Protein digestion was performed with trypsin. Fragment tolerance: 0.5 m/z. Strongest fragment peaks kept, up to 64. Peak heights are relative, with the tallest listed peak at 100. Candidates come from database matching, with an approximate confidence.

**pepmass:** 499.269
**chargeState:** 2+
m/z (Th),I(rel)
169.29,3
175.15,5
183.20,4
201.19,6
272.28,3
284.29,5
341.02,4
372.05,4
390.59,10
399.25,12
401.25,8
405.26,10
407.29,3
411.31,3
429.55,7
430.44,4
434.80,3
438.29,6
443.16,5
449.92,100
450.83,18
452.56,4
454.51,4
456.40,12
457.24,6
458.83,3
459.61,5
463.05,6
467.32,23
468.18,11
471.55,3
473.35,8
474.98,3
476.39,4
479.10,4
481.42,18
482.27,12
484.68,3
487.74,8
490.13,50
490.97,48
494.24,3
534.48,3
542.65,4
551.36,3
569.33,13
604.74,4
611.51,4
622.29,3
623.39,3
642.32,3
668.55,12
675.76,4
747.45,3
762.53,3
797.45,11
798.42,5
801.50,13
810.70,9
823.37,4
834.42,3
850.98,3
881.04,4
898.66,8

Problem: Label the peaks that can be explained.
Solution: 284.29 -> y2 +HK | 399.25 -> y3 +D | 456.40 -> y4 +G | 569.33 -> y5 +I | 668.55 -> y6 +V | 797.45 -> y7 +E | 898.66 -> y8 +T | 449.92 -> y8(2+) | 201.19 -> b2 +VT | 438.29 -> y4-H2O | 551.36 -> y5-H2O | 183.20 -> b2-H2O | 411.31 -> b4-H2O | 490.13 -> p-H2O(2+) | 798.42 -> y7 13C

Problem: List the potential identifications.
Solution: VTEVIGDHK
Probability: 0.99
Lower-ranked matches: n/a

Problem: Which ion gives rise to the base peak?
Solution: m/z 449.92 is identified as y8(2+), representing the last 8 residues (TEVIGDHK), charge 2+.

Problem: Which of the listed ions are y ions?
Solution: y2, y3, y4, y5, y6, y7 and y8.